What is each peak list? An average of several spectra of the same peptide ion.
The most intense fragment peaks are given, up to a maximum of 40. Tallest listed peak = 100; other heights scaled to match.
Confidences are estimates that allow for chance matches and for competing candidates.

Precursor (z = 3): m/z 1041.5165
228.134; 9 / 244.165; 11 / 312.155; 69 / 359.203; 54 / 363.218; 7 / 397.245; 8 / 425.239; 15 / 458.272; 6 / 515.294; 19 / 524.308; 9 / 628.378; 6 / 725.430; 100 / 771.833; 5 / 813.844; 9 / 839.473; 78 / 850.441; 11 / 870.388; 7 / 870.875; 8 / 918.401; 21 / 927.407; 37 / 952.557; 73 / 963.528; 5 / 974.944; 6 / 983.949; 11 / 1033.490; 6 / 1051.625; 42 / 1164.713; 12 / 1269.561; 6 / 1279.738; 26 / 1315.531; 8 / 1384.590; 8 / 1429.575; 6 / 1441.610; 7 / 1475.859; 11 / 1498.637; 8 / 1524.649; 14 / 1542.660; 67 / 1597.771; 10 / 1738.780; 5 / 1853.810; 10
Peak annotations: {"y3": 359.203, "y4": 458.272, "y5": 515.294, "y6": 628.378, "y7": 725.430, "y7^2": 363.218, "y8": 839.473, "y9": 952.557, "y10": 1051.625, "y11": 1164.713, "y12": 1279.738, "y14": 1475.859, "b2": 228.134, "b11-CH4SO": 1269.561, "internal PVD": 312.155, "internal PVDI": 425.239, "internal PVDIV": 524.308}
Match: INPIEDM(ox)PYDENGT(ac)PVDIVLNPLGVPSR
Posterior probability: 0.85
Chemical formula: C137H216N34O47S; Calculated mass: 3121.5278 Da; Share of listed intensity explained: 65%; Bond coverage: 12 of 27; From protein: DNA-directed RNA polymerase subunit beta (rpoB, P0A8V2); Residues: 1079-1106; Stretches of unproven order: I1-N2, P3-T14, P15-V16, P26-R28

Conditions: The sample was sourced from Escherichia coli. The fragmentation method was HCD.